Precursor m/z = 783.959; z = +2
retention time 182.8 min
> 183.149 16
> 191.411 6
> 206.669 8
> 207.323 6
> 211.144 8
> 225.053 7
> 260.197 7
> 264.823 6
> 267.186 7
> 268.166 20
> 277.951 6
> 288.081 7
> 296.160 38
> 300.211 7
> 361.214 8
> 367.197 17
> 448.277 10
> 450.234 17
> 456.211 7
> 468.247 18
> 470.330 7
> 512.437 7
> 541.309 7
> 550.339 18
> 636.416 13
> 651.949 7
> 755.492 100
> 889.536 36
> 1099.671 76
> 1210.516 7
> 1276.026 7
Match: (pyro)-EAIATPISQIITSIK - 40%
Neutral mass: 1565.903 Da
Ions assigned: 1099.671: y10 | 296.160: b3 | 889.536: y8 | 268.166: a3 | 550.339: y10++ | 468.247: b5 | 450.234: b5-H2O | 367.197: b4 | 183.149: internal-PI-CO | 448.277: y4 | 211.144: internal-PI | 260.197: y2

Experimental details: organism=Chlorobaculum tepidum TLS. Experimental condition: material: whole cell lysate; time: 40 hours post incubation. The protein sample was treated with trypsin for digestion. Fragmentation type: HCD.